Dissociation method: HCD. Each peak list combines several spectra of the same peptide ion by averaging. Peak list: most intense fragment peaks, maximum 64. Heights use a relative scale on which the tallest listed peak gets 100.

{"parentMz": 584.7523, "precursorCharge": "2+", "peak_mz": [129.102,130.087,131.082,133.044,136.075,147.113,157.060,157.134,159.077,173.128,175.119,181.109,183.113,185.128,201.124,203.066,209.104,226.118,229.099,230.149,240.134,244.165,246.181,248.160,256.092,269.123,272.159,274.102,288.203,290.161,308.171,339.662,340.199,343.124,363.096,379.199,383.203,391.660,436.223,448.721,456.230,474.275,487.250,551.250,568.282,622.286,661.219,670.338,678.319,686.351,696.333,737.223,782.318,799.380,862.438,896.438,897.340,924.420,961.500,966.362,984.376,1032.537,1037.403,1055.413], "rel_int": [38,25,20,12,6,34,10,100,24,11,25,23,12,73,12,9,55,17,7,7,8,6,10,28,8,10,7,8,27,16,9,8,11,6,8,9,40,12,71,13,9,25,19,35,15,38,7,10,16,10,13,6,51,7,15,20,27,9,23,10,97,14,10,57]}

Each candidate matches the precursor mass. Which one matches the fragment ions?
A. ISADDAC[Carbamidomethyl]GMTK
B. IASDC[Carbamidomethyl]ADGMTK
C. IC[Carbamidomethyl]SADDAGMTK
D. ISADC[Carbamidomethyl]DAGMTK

B; IASDC[Carbamidomethyl]ADGMTK. How many b and y ions does each candidate match? 10 for A, 13 for B, 6 for C and 11 for D.

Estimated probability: 99%
Identified fragments:
a2: 157.13
y9: 984.38
b2: 185.13
y4: 436.22
y10: 1055.41
y7: 782.32
y6: 622.29
y1-18: 129.10
y5: 551.25
y1: 147.11
y2: 248.16
y8: 897.34
y1-17: 130.09
int(AS): 159.08
int(AS-28): 131.08
y7^2+: 391.66
C(cam) immonium: 133.04
y10-18: 1037.40
y9-18: 966.36
y3: 379.20
int(SD): 203.07
int(ASD-18): 256.09
int(SDC[Carbamidomethyl]): 363.10
int(ASD): 274.10
y2-18: 230.15
b3: 272.16
a3: 244.17